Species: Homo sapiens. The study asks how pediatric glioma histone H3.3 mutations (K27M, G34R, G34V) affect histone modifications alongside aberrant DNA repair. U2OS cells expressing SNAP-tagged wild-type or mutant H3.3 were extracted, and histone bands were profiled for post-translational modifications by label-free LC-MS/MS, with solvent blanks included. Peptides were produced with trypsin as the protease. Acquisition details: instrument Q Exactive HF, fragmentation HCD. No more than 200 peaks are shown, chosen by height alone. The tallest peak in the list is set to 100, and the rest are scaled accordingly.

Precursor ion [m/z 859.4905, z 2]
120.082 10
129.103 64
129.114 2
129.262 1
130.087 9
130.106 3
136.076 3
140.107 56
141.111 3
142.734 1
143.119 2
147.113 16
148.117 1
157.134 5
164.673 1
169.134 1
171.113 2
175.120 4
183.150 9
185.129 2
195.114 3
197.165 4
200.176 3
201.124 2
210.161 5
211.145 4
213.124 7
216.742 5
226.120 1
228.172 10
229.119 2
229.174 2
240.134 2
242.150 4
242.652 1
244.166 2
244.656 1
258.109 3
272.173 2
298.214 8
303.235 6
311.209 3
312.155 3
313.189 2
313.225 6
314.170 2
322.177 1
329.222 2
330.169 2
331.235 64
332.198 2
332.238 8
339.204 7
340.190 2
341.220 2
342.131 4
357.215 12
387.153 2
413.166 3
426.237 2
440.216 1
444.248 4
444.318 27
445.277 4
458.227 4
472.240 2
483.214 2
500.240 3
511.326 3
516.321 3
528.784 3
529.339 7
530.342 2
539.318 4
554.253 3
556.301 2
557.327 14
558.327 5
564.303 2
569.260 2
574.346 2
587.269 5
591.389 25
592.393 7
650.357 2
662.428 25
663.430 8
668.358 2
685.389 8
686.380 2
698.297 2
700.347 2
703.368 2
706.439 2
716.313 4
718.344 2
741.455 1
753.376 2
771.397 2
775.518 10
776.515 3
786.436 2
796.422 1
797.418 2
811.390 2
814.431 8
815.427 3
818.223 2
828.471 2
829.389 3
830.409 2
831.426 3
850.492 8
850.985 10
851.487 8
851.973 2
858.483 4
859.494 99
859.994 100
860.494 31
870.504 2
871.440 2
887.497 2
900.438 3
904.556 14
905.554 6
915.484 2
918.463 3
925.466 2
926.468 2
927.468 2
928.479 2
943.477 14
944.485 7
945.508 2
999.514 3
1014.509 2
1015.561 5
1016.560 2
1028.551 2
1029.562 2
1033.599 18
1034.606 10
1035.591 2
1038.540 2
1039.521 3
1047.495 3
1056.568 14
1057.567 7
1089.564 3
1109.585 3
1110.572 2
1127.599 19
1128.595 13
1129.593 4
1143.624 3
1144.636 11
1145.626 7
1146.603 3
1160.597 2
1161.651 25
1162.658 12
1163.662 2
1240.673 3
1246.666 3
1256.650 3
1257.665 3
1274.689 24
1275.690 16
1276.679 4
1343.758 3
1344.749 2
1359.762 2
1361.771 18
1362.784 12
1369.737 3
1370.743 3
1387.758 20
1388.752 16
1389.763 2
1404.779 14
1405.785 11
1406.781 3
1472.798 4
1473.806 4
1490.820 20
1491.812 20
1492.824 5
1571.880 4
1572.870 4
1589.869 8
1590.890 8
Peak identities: {"859.994": "precursor++ 13C", "859.494": "precursor++", "129.103": "y1-H2O", "331.235": "y2", "860.494": "precursor++ 13C2", "444.318": "y3", "591.389": "y4", "662.428": "y5", "1161.651": "y9", "1274.689": "b11", "1490.820": "y12", "1491.812": "y12 13C", "1387.758": "b12", "1127.599": "b10", "1033.599": "y8", "1361.771": "y11", "147.113": "y1", "1275.690": "b11 13C", "1388.752": "b12 13C", "557.327": "b5", "904.556": "y7", "1056.568": "b9", "943.477": "b8", "1128.595": "b10 13C", "1362.784": "y11 13C", "1162.658": "y9 13C", "357.215": "b3", "1144.636": "y9-NH3", "850.985": "precursor-NH3++", "1034.606": "y8 13C", "228.172": "b2", "120.082": "imm(F)", "775.518": "y6", "130.087": "y1-NH3", "1589.869": "y13", "814.431": "b7", "685.389": "b6", "332.238": "y2 13C", "850.492": "precursor-H2O++", "298.214": "internal-LK[Propionyl]", "663.430": "y5 13C", "851.487": "precursor-NH3++ 13C", "944.485": "b8 13C", "529.339": "a5", "339.204": "b3-H2O", "592.393": "y4 13C", "1057.567": "b9 13C", "313.225": "y2-H2O", "905.554": "y7 13C", "157.134": "internal-IA-CO", "558.327": "b5 13C", "210.161": "b2-H2O", "1492.824": "y12 13C2", "1571.880": "b13", "539.318": "b5-H2O", "1572.870": "b13 13C", "242.150": "internal-LQ", "211.145": "b2-NH3", "458.227": "internal-ESLQ", "1473.806": "y12-NH3", "1129.593": "b10 13C2", "444.248": "b4", "1472.798": "y12-H2O", "1370.743": "b12-NH3", "528.784": "b9++", "312.155": "internal-ESL-H2O", "1256.650": "b11-H2O", "258.109": "internal-QE", "1246.666": "a11", "200.176": "a2", "1109.585": "b10-H2O", "1343.758": "y11-H2O", "516.321": "internal-AFLK[Propionyl]", "1039.521": "b9-NH3", "500.240": "internal-LQEE", "1369.737": "b12-H2O", "332.198": "internal-IAF", "1389.763": "b12 13C2", "229.119": "internal-VE", "340.190": "b3-NH3", "915.484": "a8", "1359.762": "a12", "426.237": "b4-H2O", "387.153": "internal-QEE", "927.468": "b8-H2O 13C2", "472.240": "b8++", "329.222": "a3", "564.303": "b10++", "1110.572": "b10-NH3", "786.436": "b13++", "1038.540": "b9-H2O", "530.342": "a5 13C", "928.479": "b8-H2O 13C3", "925.466": "b8-H2O", "201.124": "internal-SL", "926.468": "b8-H2O 13C", "1163.662": "y9 13C2", "330.169": "internal-ESL", "229.174": "b2 13C", "185.129": "internal-IA", "797.418": "b7-NH3", "668.358": "b6-NH3", "314.170": "internal-EIA", "796.422": "b7-H2O", "148.117": "y1 13C"}
Ranked matches:
* KVESLQEEIAFLK[Propionyl]K [probable]
Intensity explained: 78% | Cleavages seen: 13 of 13 | Protein's organism: Homo sapiens | Observed mass: 1716.966 Da | Order not fixed by the main ion series: none